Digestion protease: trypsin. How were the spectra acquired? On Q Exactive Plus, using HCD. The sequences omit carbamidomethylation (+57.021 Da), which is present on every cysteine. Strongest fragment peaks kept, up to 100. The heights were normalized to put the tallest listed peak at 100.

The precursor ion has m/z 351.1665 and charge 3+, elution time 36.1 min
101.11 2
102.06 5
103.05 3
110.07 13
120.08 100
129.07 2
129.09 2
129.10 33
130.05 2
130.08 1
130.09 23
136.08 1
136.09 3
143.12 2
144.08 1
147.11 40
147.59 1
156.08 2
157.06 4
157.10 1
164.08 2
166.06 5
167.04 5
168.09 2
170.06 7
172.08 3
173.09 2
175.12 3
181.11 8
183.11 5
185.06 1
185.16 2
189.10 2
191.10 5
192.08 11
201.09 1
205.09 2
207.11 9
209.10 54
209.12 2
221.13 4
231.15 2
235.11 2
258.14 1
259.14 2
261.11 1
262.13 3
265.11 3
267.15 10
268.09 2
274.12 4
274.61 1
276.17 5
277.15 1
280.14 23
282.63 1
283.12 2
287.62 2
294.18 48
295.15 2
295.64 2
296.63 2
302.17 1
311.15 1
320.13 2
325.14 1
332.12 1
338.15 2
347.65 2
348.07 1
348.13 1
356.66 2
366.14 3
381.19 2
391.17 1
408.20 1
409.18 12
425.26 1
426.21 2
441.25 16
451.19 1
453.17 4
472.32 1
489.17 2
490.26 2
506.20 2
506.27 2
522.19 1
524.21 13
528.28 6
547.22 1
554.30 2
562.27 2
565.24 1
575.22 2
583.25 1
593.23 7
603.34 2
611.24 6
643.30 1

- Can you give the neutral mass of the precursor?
  1050.478 Da, calculated as (m/z − 1.00728) × 3.

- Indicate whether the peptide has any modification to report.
  No, there is none to report.

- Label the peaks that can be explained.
  120.08 is imm. F; 209.10 is b2; 294.18 is y2; 147.11 is y1; 129.10 is y1-H2O; 280.14 is b3; 130.09 is y1-NH3; 441.25 is y3; 110.07 is imm. H; 524.21 is b5; 409.18 is b4; 267.15 is internal FF-CO; 207.11 is internal SF-CO; 181.11 is a2; 593.23 is b6-H2O; 528.28 is y4; 611.24 is b6; 276.17 is y2-H2O; 102.06 is imm. E; 453.17 is internal HAED; 221.13 is y3++; 262.13 is b3-H2O; 506.20 is b5-H2O; 235.11 is internal SF; 338.15 is internal HAE; 173.09 is internal AE-CO; 295.15 is internal FF; 381.19 is a4; 101.11 is imm. K; 320.13 is internal HAE-H2O; 205.09 is b4++; 643.30 is y5; 583.25 is a6; 277.15 is y2-NH3; 147.59 is y2++; 391.17 is b4-H2O; 201.09 is internal AE

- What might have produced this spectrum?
  AHAEDSFFK
Match probability: 0.99
Close rivals: none found